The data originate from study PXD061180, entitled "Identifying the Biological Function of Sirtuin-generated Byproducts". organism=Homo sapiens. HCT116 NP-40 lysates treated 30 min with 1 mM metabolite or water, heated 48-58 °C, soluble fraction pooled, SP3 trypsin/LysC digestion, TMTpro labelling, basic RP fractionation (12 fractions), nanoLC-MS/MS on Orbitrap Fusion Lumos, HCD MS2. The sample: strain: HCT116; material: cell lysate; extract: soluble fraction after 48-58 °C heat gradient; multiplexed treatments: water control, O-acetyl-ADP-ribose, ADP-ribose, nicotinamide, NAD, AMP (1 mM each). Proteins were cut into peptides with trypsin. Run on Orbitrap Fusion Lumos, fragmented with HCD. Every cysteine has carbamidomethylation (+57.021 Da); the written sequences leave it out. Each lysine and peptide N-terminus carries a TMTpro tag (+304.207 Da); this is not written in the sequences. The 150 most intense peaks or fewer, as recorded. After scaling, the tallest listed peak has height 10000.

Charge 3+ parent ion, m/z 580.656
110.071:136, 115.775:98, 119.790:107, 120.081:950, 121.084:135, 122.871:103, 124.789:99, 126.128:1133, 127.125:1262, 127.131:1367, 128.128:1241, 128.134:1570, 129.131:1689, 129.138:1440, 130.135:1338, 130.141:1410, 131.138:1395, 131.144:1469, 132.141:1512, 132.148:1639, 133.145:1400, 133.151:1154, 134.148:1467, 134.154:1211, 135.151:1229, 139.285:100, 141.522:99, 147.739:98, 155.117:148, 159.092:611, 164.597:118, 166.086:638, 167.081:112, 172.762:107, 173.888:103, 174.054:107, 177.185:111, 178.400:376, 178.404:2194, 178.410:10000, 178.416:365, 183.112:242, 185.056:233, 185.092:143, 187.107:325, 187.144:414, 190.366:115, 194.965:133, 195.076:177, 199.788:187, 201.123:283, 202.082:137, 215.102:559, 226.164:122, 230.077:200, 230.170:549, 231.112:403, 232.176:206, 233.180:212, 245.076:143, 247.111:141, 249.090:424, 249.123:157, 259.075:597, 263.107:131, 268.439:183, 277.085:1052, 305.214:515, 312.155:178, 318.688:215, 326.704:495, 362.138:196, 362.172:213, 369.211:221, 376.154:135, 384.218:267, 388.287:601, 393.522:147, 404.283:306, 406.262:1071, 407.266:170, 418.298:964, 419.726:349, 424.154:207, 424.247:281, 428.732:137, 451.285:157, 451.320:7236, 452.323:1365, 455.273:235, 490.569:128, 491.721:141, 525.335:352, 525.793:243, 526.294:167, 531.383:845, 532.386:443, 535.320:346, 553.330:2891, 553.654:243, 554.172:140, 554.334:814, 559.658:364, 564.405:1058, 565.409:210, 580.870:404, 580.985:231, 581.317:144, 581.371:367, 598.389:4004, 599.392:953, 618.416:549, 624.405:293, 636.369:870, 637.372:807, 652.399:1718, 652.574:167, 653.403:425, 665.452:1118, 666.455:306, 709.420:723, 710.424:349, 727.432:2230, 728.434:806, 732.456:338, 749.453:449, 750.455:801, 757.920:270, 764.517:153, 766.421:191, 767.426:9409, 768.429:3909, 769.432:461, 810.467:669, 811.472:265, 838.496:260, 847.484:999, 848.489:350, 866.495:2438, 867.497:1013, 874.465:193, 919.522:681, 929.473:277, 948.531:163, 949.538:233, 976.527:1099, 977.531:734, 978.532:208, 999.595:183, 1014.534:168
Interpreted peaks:
  120.081 imm F
  121.084 imm F isotope
  126.128 reporter
  127.125 reporter
  127.131 reporter
  128.128 reporter
  128.134 reporter
  129.131 reporter
  129.138 reporter
  130.135 reporter
  130.141 reporter
  131.138 reporter
  131.144 reporter
  132.141 reporter
  132.148 reporter
  133.145 reporter
  133.151 reporter
  134.148 reporter
  134.154 reporter
  135.151 reporter
  187.107 int. VD-CO
  215.102 int. VD
  226.164 y1(2+)
  247.111 int. VM[Oxidation]
  249.090 int. M[Oxidation]E-CO
  259.075 int. M[Oxidation]E-H2O
  277.085 int. M[Oxidation]E
  305.214 cleaved tag
  362.138 int. DVM[Oxidation]
  362.172 int. FVD
  376.154 int. VM[Oxidation]E
  406.262 b1
  407.266 b1 isotope
  424.154 int. M[Oxidation]EF
  428.732 y4-H2O(2+)
  451.320 y1
  452.323 y1 isotope
  525.335 a2
  535.320 b2-H2O
  553.330 b2
  554.334 b2 isotope
  598.389 y2
  599.392 y2 isotope
  624.405 a3
  652.399 b3
  653.403 b3 isotope
  709.420 y3-H2O
  710.424 y3-H2O isotope
  727.432 y3
  728.434 y3 isotope
  767.426 b4
  768.429 b4 isotope
  769.432 b4 2nd isotope
  810.467 y4-CH4SO
  811.472 y4-CH4SO isotope
  838.496 a5
  866.495 b5
  867.497 b5 isotope
  874.465 y4
  949.538 b6-CH4SO
Possible identities:
1. TFVDVM[Oxidation]EFK (almost certain, 99%)
Elemental formula: C68[13C]14H128N12[15N]4O22S; Explained intensity: 65%; Bond coverage: 8 of 8; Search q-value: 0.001; Source protein: Nck-associated protein 1 (NCKAP1, Q9Y2A7); Position in protein: 96-104; Precursor neutral mass: 1738.946 Da; Termini: one end was not made by the enzyme; Residues whose order the peaks leave open: none